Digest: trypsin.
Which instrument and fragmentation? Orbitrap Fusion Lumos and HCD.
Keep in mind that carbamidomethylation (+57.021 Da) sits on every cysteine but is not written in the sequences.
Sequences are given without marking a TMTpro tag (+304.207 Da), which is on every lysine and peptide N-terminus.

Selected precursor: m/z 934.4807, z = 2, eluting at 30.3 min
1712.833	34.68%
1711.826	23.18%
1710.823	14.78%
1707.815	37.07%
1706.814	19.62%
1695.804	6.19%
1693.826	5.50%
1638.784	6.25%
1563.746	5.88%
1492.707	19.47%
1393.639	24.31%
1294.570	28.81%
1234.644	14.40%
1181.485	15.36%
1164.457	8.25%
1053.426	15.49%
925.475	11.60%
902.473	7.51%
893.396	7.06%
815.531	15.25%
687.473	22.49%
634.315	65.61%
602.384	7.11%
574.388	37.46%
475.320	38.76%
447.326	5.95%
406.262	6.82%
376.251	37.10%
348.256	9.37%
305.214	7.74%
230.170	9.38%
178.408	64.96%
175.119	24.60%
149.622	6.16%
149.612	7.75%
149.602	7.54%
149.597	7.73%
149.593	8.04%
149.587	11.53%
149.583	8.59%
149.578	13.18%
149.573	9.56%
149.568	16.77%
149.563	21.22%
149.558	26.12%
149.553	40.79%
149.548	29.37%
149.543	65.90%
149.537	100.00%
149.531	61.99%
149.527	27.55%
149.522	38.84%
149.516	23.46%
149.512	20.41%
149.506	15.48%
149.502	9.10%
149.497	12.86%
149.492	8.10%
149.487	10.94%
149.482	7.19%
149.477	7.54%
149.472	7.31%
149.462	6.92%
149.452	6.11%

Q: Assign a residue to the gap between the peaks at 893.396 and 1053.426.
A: A gap of 160.030 fits cysteine (C) with carbamidomethylation, residue mass 160.031.

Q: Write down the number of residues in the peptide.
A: The peptide has 15 residues.

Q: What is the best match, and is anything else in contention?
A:
#1 AVVLQCGSDSLSGDR	99%

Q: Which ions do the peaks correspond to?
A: 634.315 [y6], 475.320 [b2], 574.388 [b3], 376.251 [b1], 1294.570 [y12], 175.119 [y1], 1393.639 [y13], 687.473 [b4], 1492.707 [y14], 1053.426 [y10], 1181.485 [y11], 815.531 [b5], 1234.644 [b9], 925.475 [p-18(2+)], 348.256 [a1], 1164.457 [y11-17], 305.214 [intact tag], 893.396 [y9], 447.326 [a2], 1693.826 [b14]

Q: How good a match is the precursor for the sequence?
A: Error +2.0 ppm vs. calculated m/z 934.4788.

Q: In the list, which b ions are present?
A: b1, b2, b3, b4, b5, b9 and b14.

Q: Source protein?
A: Histone deacetylase 1 (HDAC1, Q13547), residues 256 to 270.